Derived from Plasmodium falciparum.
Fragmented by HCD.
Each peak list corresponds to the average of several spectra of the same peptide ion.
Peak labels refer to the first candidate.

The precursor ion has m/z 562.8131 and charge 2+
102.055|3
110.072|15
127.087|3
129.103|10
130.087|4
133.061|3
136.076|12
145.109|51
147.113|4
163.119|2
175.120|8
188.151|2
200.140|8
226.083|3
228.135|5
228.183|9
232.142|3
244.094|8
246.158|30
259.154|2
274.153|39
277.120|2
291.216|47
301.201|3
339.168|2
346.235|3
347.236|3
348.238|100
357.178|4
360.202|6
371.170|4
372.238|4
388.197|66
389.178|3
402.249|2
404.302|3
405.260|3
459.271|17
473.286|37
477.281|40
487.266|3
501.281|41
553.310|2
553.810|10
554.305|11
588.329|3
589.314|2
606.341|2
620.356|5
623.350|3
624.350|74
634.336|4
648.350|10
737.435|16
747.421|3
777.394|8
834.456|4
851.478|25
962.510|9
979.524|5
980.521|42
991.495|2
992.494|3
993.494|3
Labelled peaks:
* 102.055 = E immonium
* 145.109 = cleaved tag
* 200.140 = int(NI-CO)
* 228.135 = int(NI)
* 246.158 = a1
* 274.153 = b1
* 277.120 = int(FE)
* 291.216 = y1
* 348.238 = y2
* 360.202 = a2
* 371.170 = b2-NH3
* 388.197 = b2
* 459.271 = y3-H2O
* 473.286 = a3
* 477.281 = y3
* 501.281 = b3
* 553.810 = parent-H2O++
* 554.305 = parent-NH3++
* 606.341 = y4-H2O
* 620.356 = a4
* 624.350 = y4
* 648.350 = b4
* 737.435 = y5
* 777.394 = b5
* 834.456 = y6-NH3
* 851.478 = y6
Suggested sequence: (+144.10)-ENIFEGK(+144.10) (prob. 99%)
Modifications: an iTRAQ 4-plex tag on the N-terminus and an iTRAQ 4-plex tag on K7
Formula: C45[13C]6H81N11[15N]2O15
Intensity explained: 77%
Bonds covered: 6 of 6
Protein: Endoplasmic reticulum-resident calcium binding protein (ERC, Q8IIR7)
Species: Plasmodium falciparum